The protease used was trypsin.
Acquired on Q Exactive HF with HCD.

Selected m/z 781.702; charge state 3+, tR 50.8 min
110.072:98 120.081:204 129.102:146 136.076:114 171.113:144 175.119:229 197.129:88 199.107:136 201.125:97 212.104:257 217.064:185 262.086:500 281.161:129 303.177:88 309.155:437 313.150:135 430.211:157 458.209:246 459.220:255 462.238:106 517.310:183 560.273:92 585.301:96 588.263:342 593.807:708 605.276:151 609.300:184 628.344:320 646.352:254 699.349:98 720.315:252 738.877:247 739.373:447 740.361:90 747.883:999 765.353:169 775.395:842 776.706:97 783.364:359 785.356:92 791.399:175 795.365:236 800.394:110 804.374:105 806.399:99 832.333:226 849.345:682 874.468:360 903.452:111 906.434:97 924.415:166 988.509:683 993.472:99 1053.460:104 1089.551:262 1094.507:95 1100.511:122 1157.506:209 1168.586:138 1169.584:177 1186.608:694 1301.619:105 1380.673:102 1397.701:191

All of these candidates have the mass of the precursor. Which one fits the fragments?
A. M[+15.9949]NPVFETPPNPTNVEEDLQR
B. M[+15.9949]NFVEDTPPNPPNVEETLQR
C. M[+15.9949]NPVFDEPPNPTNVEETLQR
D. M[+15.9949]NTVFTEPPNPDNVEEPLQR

Which one? C, M[+15.9949]NPVFDEPPNPTNVEETLQR.

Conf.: 99%
What each peak is: 175.12 is y1, 303.18 is y2, 517.31 is y4, 646.35 is y5, 775.40 is y6, 874.47 is y7, 988.51 is y8, 1089.55 is y9, 1186.61 is y10, 593.81 is y10^2, 1397.70 is y12, 699.35 is y12^2, 747.88 is y13^2, 262.09 is b2, 458.21 is b4, 605.28 is b5, 849.35 is b7, 1157.51 is b10, 628.34 is y5-H2O, 1168.59 is y10-H2O, 1169.58 is y10-NH3, 585.30 is y10-NH3^2, 1380.67 is y12-NH3, 738.88 is y13-H2O^2, 739.37 is y13-NH3^2, 430.21 is a4, 171.11 is int. PT-CO, 197.13 is int. PV, 199.11 is int. PT, 212.10 is int. NP, 309.16 is int. PPN, 313.15 is int. NPT, 120.08 is Imm-F